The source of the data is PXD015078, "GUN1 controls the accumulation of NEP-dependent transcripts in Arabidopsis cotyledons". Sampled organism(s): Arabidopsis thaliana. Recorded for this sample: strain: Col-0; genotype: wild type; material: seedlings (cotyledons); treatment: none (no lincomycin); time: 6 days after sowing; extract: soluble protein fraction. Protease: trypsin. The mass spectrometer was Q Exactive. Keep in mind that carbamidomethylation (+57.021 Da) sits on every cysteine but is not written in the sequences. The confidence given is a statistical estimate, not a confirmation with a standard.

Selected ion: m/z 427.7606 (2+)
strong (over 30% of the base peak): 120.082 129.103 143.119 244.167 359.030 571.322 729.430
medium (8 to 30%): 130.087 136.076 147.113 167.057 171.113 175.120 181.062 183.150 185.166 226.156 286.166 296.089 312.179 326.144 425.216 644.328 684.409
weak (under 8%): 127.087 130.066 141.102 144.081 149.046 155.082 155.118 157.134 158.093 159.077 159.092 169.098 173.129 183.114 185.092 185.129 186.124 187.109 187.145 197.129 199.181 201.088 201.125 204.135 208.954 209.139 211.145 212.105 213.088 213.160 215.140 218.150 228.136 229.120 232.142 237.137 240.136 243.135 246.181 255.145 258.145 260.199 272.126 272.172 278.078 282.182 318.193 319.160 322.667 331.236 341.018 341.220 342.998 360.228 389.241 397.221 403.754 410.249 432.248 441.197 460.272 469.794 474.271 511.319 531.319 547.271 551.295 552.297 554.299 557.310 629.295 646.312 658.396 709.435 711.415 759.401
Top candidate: GLLPNNVK [99%]
Elemental formula: C38H67N11O11
Monoisotopic mass: 853.5022 Da
Precursor error: +5.3 ppm
Matched intensity: 23%
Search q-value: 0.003
Peak labels: 147.113 = y1+; 246.181 = y2+; 360.228 = y3+; 474.271 = y4+; 571.322 = y5+; 286.166 = y5++; 684.409 = y6+; 171.113 = b2+; 129.103 = y1-H2O+; 130.087 = y1-NH3+; 229.120 = y4-NH3++; 554.299 = y5-NH3+; 143.119 = a2+